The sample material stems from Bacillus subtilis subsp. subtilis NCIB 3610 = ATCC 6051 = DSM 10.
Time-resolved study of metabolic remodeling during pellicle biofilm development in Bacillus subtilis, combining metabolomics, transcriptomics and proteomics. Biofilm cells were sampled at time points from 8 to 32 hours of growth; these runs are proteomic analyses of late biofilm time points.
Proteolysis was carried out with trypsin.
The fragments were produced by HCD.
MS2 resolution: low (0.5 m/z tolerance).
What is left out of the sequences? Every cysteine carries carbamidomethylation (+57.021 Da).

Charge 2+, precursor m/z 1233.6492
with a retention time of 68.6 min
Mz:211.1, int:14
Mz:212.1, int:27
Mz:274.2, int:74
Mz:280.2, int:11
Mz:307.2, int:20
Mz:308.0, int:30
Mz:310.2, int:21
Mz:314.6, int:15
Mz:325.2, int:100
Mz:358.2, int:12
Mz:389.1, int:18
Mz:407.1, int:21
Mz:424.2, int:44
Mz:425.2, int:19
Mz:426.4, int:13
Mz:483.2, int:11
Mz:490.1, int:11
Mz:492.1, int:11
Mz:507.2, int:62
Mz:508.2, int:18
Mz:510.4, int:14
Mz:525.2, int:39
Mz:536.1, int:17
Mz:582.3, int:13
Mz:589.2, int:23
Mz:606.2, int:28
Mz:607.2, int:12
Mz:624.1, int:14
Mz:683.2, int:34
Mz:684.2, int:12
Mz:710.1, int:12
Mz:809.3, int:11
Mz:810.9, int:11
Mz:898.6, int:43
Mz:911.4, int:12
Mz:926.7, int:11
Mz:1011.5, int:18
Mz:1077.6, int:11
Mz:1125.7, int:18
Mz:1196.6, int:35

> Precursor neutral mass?
2465.284 Da, which is the difference m/z − 1.00728 multiplied by 2.

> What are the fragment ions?
212.1	b2
274.2	y2
307.2	b3-H2O
308.0	b3-NH3
325.2	b3
389.1	y3
407.1	b4-NH3
424.2	b4
507.2	b5-H2O
525.2	b5
536.1	y4
606.2	b6-H2O
607.2	b6-H2O isotope
683.2	y5
684.2	y5 isotope
809.3	b8
898.6	y7
1011.5	y8
1125.7	y9
1196.6	y10

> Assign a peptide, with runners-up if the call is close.
1. NPIVTVGQNYLAANLSQFFDVR | 99%